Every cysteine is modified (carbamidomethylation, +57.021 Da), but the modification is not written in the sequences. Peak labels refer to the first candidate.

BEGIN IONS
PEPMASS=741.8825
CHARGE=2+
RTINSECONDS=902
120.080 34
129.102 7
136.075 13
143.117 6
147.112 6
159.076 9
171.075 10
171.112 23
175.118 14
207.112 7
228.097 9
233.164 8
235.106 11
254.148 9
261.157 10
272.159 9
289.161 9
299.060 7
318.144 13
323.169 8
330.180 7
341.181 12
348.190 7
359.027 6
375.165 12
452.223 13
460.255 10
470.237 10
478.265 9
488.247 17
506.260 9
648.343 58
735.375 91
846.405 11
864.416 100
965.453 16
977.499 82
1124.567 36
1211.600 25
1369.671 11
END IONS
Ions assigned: 120.080 = Imm-F, 136.075 = Imm-Y, 143.117 = a2, 159.076 = internal-GT, 171.112 = b2, 175.118 = y1, 207.112 = internal-SF-CO, 233.164 = internal-FL-CO, 235.106 = internal-SF, 254.148 = b3-H2O, 261.157 = internal-FL, 272.159 = b3, 289.161 = y2, 330.180 = internal-SFL-H2O, 341.181 = b4-H2O, 348.190 = internal-SFL, 452.223 = y3, 478.265 = a5, 488.247 = b5-H2O, 506.260 = b5, 648.343 = y5, 735.375 = y6, 846.405 = y7-H2O, 864.416 = y7, 977.499 = y8, 1124.567 = y9, 1211.600 = y10, 1369.671 = y12
Sequence: IGTSFLESPVYNR
Assignment confidence: near certain
Calculated mass: 1481.7514 Da; Share of listed intensity explained: 85%; Protein: Uncharacterized protein (DDB_G0284705, Q54P88); Observed mass: 1481.750 Da; Stretches of unproven order: P9-V10

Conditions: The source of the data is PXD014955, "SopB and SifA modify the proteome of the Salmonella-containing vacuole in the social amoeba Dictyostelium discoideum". The study's record names Dictyostelium discoideum and Salmonella enterica subsp. enterica serovar Typhimurium str. 14028S. Conditions of this sample: fraction: gel slice 6. Cleaved with trypsin. The peptide ions were fragmented by HCD; the mass spectrometer was Q Exactive.